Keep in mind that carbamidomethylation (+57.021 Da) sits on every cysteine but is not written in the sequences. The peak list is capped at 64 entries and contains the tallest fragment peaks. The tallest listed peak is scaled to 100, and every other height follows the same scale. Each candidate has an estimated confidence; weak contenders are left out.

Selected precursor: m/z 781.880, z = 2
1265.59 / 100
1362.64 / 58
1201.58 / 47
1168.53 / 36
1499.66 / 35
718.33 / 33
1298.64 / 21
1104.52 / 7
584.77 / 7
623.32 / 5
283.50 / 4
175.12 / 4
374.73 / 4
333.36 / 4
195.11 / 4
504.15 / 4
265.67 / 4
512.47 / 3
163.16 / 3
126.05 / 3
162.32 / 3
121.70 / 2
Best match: LSPPPSEYM(ox)LGAER, 90%
Molecular formula: C68H107N17O23S
Monoisotopic mass: 1561.7446 Da
Bond coverage: 4 of 13
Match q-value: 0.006
Assignments: 175.12 [y1], 1168.53 [y10], 584.77 [y10++], 1265.59 [y11], 1362.64 [y12], 1201.58 [y11-CH4SO], 1298.64 [y12-CH4SO], 195.11 [PP internal]

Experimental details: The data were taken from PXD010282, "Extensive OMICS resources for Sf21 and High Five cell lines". Species listed for the study: Spodoptera frugiperda and Trichoplusia ni. Proteolysis: trypsin. The software merged each recognised isotope cluster into one peak at charge 1.